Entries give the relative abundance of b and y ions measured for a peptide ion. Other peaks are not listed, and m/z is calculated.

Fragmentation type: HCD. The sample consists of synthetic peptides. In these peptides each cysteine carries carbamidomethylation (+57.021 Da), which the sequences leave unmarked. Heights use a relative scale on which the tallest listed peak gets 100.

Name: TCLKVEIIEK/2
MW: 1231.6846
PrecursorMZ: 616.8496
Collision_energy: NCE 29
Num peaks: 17
147.113 89 y1
262.086 100 b2
276.155 55 y2
375.170 34 b3
389.239 13 y3
422.733 8 b7(2+)
486.310 37 y8(2+)
502.324 12 y4
566.326 44 y9(2+)
602.333 11 b5
631.366 12 y5
730.435 52 y6
844.460 60 b7
858.529 65 y7
957.544 37 b8
971.614 91 y8
1086.586 23 b9

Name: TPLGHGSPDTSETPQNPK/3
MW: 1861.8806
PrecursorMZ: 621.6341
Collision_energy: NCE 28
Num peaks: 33
147.113 4 y1
199.108 5 b2
244.166 25 y2
292.164 25 y5(2+)
325.666 2 b7(2+)
342.687 13 y6(2+)
358.208 10 y3
431.706 19 b9(2+)
450.725 1 y8(2+)
482.230 16 b10(2+)
486.267 5 y4
501.249 1 y9(2+)
506.272 3 b5
525.746 8 b11(2+)
563.294 1 b6
583.320 100 y5
590.267 19 b12(2+)
607.288 9 y11(2+)
640.791 12 b13(2+)
650.326 25 b7
684.367 54 y6
753.347 3 b15(2+)
813.410 28 y7
832.897 4 y16(2+)
862.405 24 b9
881.424 1 y17(2+)
900.442 21 y8
963.453 16 b10
1001.490 5 y9
1050.485 8 b11
1116.517 1 y10
1179.528 7 b12
1280.575 6 b13

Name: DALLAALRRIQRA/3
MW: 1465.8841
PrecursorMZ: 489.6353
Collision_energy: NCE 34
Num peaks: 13
187.071 64 b2
300.155 51 b3
322.204 6 y5(2+)
400.254 4 y6(2+)
413.239 6 b4
456.796 4 y7(2+)
487.299 9 y4
490.804 6 b9(2+)
492.315 34 y8(2+)
527.833 81 y9(2+)
584.375 100 y10(2+)
640.917 43 y11(2+)
676.436 2 y12(2+)

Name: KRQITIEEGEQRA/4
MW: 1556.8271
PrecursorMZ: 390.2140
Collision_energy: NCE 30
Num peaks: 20
187.611 2 y3(2+)
246.156 18 y2
263.677 2 b4(2+)
280.643 2 y5(2+)
285.203 1 b2
314.200 11 b5(2+)
370.742 41 b6(2+)
374.215 100 y3
413.262 3 b3
435.264 39 b7(2+)
499.785 9 b8(2+)
503.257 22 y4
526.346 9 b4
528.296 15 b9(2+)
560.279 28 y5
592.817 1 b10(2+)
627.394 12 b5
689.321 5 y6
740.478 6 b6
869.520 3 b7

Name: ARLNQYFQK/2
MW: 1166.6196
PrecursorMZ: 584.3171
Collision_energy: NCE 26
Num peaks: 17
147.113 52 y1
228.146 7 b2
275.171 28 y2
292.169 7 b5(2+)
373.701 15 b6(2+)
422.240 22 y3
447.235 9 b7(2+)
455.272 3 b4
511.264 2 b8(2+)
583.331 39 b5
585.303 46 y4
713.362 2 y5
746.394 63 b6
827.405 3 y6
893.463 100 b7
940.489 9 y7
1021.521 74 b8